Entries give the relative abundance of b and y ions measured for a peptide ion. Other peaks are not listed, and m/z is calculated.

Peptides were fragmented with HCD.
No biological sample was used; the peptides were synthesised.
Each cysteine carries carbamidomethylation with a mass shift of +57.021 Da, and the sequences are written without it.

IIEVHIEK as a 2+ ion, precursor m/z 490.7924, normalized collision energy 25
ion 147.113: 368 <y1>
ion 227.175: 2468 <b2>
ion 276.155: 261 <y2>
ion 356.218: 513 <b3>
ion 377.708: 339 <y6++>
ion 389.239: 287 <y3>
ion 434.250: 1350 <y7++>
ion 455.286: 38 <b4>
ion 526.298: 760 <y4>
ion 592.345: 295 <b5>
ion 625.367: 1465 <y5>
ion 705.429: 176 <b6>
ion 754.409: 10000 <y6>
ion 834.472: 370 <b7>
ion 867.493: 2515 <y7>

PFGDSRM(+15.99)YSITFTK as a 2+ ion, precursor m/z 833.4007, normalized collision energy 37
ion 147.113: 6157 <y1>
ion 245.128: 2268 <b2>
ion 248.160: 10000 <y2>
ion 302.150: 354 <b3>
ion 395.229: 2832 <y3>
ion 417.177: 1444 <b4>
ion 485.708: 503 <b8++>
ion 496.277: 2045 <y4>
ion 529.224: 2571 <b9++>
ion 660.310: 1593 <b6>
ion 970.409: 356 <b8>
ion 1057.441: 1230 <b9>
ion 1170.525: 562 <b10>
ion 1271.573: 595 <b11>
ion 1418.641: 461 <b12>

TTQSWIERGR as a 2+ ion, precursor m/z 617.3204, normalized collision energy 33
ion 175.119: 3611 <y1>
ion 203.103: 5493 <b2>
ion 232.140: 5942 <y2>
ion 315.688: 419 <y5++>
ion 331.161: 1666 <b3>
ion 388.242: 10000 <y3>
ion 408.727: 1661 <y6++>
ion 418.193: 3191 <b4>
ion 452.243: 4275 <y7++>
ion 516.273: 8057 <y8++>
ion 517.284: 2418 <y4>
ion 566.797: 7832 <y9++>
ion 604.273: 724 <b5>
ion 630.368: 3245 <y5>
ion 717.357: 612 <b6>
ion 816.448: 1736 <y6>
ion 903.480: 4695 <y7>
ion 1002.500: 1288 <b8>
ion 1031.538: 1989 <y8>
ion 1059.522: 2393 <b9>